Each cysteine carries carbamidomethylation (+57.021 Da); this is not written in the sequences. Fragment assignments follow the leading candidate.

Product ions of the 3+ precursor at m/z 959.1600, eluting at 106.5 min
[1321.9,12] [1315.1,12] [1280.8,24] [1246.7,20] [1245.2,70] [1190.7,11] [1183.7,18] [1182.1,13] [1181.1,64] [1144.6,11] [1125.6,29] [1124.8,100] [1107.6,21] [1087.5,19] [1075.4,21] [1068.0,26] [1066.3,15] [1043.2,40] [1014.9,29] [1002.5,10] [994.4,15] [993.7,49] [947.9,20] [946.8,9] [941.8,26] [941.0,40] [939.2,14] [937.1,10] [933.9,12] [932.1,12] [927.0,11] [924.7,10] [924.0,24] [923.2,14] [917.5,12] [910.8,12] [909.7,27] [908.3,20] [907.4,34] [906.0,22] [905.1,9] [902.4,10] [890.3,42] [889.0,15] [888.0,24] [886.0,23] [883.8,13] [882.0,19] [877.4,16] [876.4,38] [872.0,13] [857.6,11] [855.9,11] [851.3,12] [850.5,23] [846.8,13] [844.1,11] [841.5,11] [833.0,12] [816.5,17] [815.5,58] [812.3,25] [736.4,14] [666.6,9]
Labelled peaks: 1043.2: y9; 815.5: y15(2+); 907.4: y17(2+) +IA; 993.7: y19(2+) +AT; 1124.8: y21(2+) +VY; 1181.1: y22(2+) +I; 1280.8: y24(2+) +AQ; 890.3: b8; 1245.2: y23(2+) or y11
Peptide: DVTAQIVYATIAGDIVMAAAYSHELPR
ID confidence: 90%
Mods: none | Molecular formula: C128H203N33O40S | Calculated mass: 2874.4586 Da | Matched intensity: 34% | Precursor neutral mass: 2874.458 Da | Stretches of unproven order: D1-T3, A4-Q5, V7-Y8, A9-T10, I11-A12, G13-A18, A19-R27

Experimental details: The protease used was trypsin. Fragmentation type: CID. Fragment tolerance: 0.5 m/z.